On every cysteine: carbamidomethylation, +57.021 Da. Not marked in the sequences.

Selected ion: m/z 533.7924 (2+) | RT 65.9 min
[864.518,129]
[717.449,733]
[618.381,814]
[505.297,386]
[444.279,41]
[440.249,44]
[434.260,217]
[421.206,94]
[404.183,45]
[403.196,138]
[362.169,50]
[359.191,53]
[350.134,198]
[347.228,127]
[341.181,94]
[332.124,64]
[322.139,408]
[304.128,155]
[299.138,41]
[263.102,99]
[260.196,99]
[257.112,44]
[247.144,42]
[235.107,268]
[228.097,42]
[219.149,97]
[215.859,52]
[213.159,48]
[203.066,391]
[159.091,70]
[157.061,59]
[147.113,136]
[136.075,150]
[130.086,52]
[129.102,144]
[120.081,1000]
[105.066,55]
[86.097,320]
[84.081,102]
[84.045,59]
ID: SN[+0.9840]FVLASSLK
How sure: 98%
Not ruled out: -
Mods: deamidation on N2
Calculated mass: 1065.5706 Da
Error: -0.4 ppm
Matched intensity: 83%
Backbone bonds with an ion: 8 of 9
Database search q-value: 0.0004
Residues the ladder does not order: S1-N2
Assignments: {"imm(K-NH3)": 84.081, "imm(L/I)": 86.097, "imm(F)": 120.081, "y1-H2O": 129.102, "y1-NH3": 130.086, "y1": 147.113, "b2": 203.066, "int. VL": 213.159, "int. FV-CO": 219.149, "int. N[+0.9840]F-CO": 235.107, "int. FV": 247.144, "y2": 260.196, "int. N[+0.9840]F": 263.102, "a3": 322.139, "b3-H2O": 332.124, "y3": 347.228, "b3": 350.134, "int. LASS": 359.191, "int. N[+0.9840]FV": 362.169, "y4": 434.260, "y5": 505.297, "y6": 618.381, "y7": 717.449, "y8": 864.518}

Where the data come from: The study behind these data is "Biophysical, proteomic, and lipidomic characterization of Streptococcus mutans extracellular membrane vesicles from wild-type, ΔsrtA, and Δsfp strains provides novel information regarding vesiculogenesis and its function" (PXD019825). Sample organism: Streptococcus mutans serotype C. The enzyme used for digestion was trypsin. The instrument used was Q Exactive HF.